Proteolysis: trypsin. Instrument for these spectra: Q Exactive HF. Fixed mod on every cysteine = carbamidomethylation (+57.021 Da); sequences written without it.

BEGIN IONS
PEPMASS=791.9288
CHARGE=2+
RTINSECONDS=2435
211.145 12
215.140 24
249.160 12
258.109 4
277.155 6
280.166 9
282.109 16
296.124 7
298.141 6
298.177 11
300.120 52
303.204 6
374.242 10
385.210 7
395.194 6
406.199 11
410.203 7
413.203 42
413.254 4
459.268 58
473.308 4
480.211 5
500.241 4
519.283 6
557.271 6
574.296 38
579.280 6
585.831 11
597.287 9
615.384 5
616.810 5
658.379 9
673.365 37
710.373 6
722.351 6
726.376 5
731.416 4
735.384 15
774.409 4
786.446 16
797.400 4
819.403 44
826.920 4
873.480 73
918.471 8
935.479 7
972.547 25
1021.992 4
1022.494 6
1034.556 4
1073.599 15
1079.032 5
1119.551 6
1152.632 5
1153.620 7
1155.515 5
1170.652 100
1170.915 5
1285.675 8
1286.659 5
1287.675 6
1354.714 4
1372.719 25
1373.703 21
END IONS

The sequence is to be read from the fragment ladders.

Neutral precursor mass: 1581.843 Da, from m/z 791.9288 at charge 2+.

The y series goes from the C-terminus, and its starting value is water plus a proton (19.018):
y 459.268: +440.250 = a stretch that the mass alone does not identify
y 574.296: +115.028 = D
y 673.365: +99.069 = V
y 786.446: +113.081 = L/I
y 873.480: +87.034 = S
y 972.547: +99.067 = V
y 1073.599: +101.052 = T
y 1170.652: +97.053 = P
y 1285.675: +115.023 = D
y 1372.719: +87.044 = S
From the last y ion up to MH+: 210.13 = a gap consistent with L/I + P

Reading the b ions from the N-terminus, with a proton (1.007) as the start:
b2 211.145: +210.138 = a gap consistent with L/I + P
b3 298.177: +87.032 = S
b4 413.203: +115.026 = D
b 710.373: +297.170 = a stretch that the mass alone does not identify
b 797.400: +87.027 = S

The steps fix [210.138]SDPTVSLVD[440.250], where a mass stands for residues that they leave open. L is written for L/I.

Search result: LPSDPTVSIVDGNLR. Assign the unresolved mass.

210.138 Da is LP, whose residues add up to 210.137.
440.250 Da is GNLR, whose residues add up to 440.250.
Calculated mass 1581.836 Da; observed 1581.843 Da.

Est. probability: 0.99
Ions assigned:
211.15	b2
280.17	b3-H2O
282.11	int(PSD-H2O)
298.18	b3
300.12	int(PSD)
385.21	y7-NH3++
395.19	b4-H2O
413.20	b4
459.27	y4
557.27	y5-NH3
574.30	y5
585.83	y11++
597.29	int(PSDPTV)
673.37	y6
710.37	b7
726.38	y14-H2O++
735.38	y14++
786.45	y7
797.40	b8
873.48	y8
972.55	y9
1073.60	y10
1152.63	y11-H2O
1153.62	y11-NH3
1170.65	y11
1285.68	y12
1372.72	y13